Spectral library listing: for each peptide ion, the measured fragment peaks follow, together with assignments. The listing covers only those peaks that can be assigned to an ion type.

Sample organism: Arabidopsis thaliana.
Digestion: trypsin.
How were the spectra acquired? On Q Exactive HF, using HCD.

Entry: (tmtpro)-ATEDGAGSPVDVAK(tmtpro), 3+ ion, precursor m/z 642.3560
mz 102.055 intens 18 immonium E
mz 169.133 intens 55 int PV-CO
mz 185.092 intens 7 int SP
mz 197.128 intens 23 int PV
mz 273.119 intens 7 int GAGS
mz 305.214 intens 27 intact tag
mz 312.155 intens 70 int PVD
mz 376.251 intens 33 b1
mz 411.224 intens 7 int PVDV
mz 451.319 intens 98 y1
mz 477.299 intens 13 b2
mz 522.357 intens 100 y2
mz 606.342 intens 16 b3
mz 621.425 intens 30 y3
mz 721.367 intens 28 b4
mz 736.452 intens 50 y4
mz 760.379 intens 8 b5-H2O
mz 778.389 intens 51 b5
mz 821.431 intens 11 a6
mz 835.520 intens 10 y5
mz 849.426 intens 30 b6
mz 906.448 intens 27 b7
mz 932.571 intens 13 y6
mz 965.487 intens 16 a8
mz 975.468 intens 28 b8-H2O
mz 993.475 intens 39 b8
Posterior probability: 0.99

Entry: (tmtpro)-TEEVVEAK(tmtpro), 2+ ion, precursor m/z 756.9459
mz 305.214 intens 86 intact tag
mz 406.263 intens 41 b1
mz 451.320 intens 100 y1
mz 522.358 intens 62 y2
mz 535.304 intens 33 b2
mz 633.390 intens 16 y3-H2O
mz 636.354 intens 15 a3
mz 651.400 intens 65 y3
mz 664.345 intens 70 b3
mz 735.423 intens 21 a4
mz 750.468 intens 41 y4
mz 763.414 intens 73 b4
mz 849.543 intens 15 y5
mz 862.485 intens 58 b5
mz 991.529 intens 51 b6
mz 1062.576 intens 26 b7
mz 1107.633 intens 10 y7
Posterior probability: 0.99

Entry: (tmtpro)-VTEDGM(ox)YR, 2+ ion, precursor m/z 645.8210
mz 112.087 intens 8 immonium R-NH3
mz 136.076 intens 71 immonium Y
mz 158.093 intens 13 y1-NH3
mz 175.119 intens 45 y1
mz 305.215 intens 29 intact tag
mz 321.156 intens 13 y2-NH3
mz 338.183 intens 14 y2
mz 376.287 intens 10 a1
mz 404.283 intens 19 b1
mz 478.241 intens 83 y4-CH4SO
mz 542.240 intens 16 y4
mz 593.268 intens 15 y5-CH4SO
mz 613.820 intens 100 precursor-CH4SO^2+
mz 749.399 intens 22 b4
mz 788.413 intens 10 b5-H2O
mz 806.423 intens 17 b5
mz 823.358 intens 10 y7-CH4SO
mz 889.458 intens 10 b6-CH4SO
Posterior probability: 0.99

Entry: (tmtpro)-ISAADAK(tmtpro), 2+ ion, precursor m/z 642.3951
mz 305.214 intens 100 intact tag
mz 390.303 intens 53 a1
mz 418.298 intens 93 b1
mz 451.320 intens 87 y1
mz 505.331 intens 38 b2
mz 522.358 intens 99 y2
mz 548.374 intens 14 a3
mz 558.358 intens 8 b3-H2O
mz 576.368 intens 31 b3
mz 637.383 intens 26 y3
mz 647.405 intens 24 b4
mz 708.421 intens 25 y4
mz 762.431 intens 74 b5
mz 779.458 intens 16 y5
mz 833.468 intens 21 b6
mz 866.490 intens 48 y6
Posterior probability: 0.99

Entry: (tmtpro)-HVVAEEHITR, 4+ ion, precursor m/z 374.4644
mz 102.055 intens 10 immonium E
mz 110.072 intens 100 immonium H
mz 112.087 intens 5 immonium R-NH3
mz 143.118 intens 10 int VA-CO
mz 158.092 intens 10 y1-NH3
mz 171.113 intens 7 int VA
mz 171.149 intens 11 int VV-CO
mz 175.119 intens 61 y1
mz 199.144 intens 4 int VV
mz 221.640 intens 21 b1^2+
mz 223.156 intens 6 int HI-CO
mz 249.099 intens 6 int EH-H2O
mz 251.151 intens 5 int HI
mz 259.141 intens 7 y2-NH3
mz 263.659 intens 13 y4^2+
mz 267.109 intens 6 int EH
mz 271.175 intens 10 b2^2+
mz 276.167 intens 27 y2
mz 305.214 intens 31 intact tag
mz 319.175 intens 5 y5-H2O^2+
mz 320.709 intens 5 b3^2+
mz 356.228 intens 4 b4^2+
mz 378.141 intens 4 int EEH-H2O
mz 383.697 intens 4 y6-H2O^2+
mz 389.251 intens 32 y3
mz 396.151 intens 4 int EEH
mz 414.278 intens 22 a1
mz 428.219 intens 8 y7^2+
mz 442.273 intens 59 b1
mz 467.189 intens 6 int AEEH
mz 526.310 intens 20 y4
mz 541.342 intens 10 b2
mz 637.340 intens 4 y5-H2O
mz 655.353 intens 14 y5
mz 784.395 intens 11 y6
mz 855.431 intens 18 y7
Posterior probability: 0.99

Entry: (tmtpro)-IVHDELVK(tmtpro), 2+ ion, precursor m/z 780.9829
mz 110.072 intens 11 immonium H
mz 237.135 intens 7 int VH
mz 253.094 intens 7 int HD
mz 305.214 intens 40 intact tag
mz 352.162 intens 4 int VHD
mz 382.136 intens 6 int HDE
mz 390.304 intens 42 a1
mz 418.299 intens 100 b1
mz 449.751 intens 5 b5^2+
mz 451.320 intens 75 y1
mz 481.204 intens 6 int VHDE
mz 489.373 intens 6 a2
mz 495.221 intens 8 int HDEL
mz 517.368 intens 58 b2
mz 522.805 intens 4 y6^2+
mz 550.389 intens 29 y2
mz 626.431 intens 9 a3
mz 654.427 intens 20 b3
mz 663.473 intens 19 y3
mz 769.453 intens 41 b4
mz 774.505 intens 6 y4-H2O
mz 792.515 intens 25 y4
mz 870.506 intens 6 a5
mz 898.496 intens 32 b5
mz 907.542 intens 23 y5
mz 983.588 intens 9 a6
mz 1011.580 intens 30 b6
mz 1044.601 intens 26 y6
mz 1082.653 intens 4 a7
mz 1110.649 intens 24 b7
Posterior probability: 0.99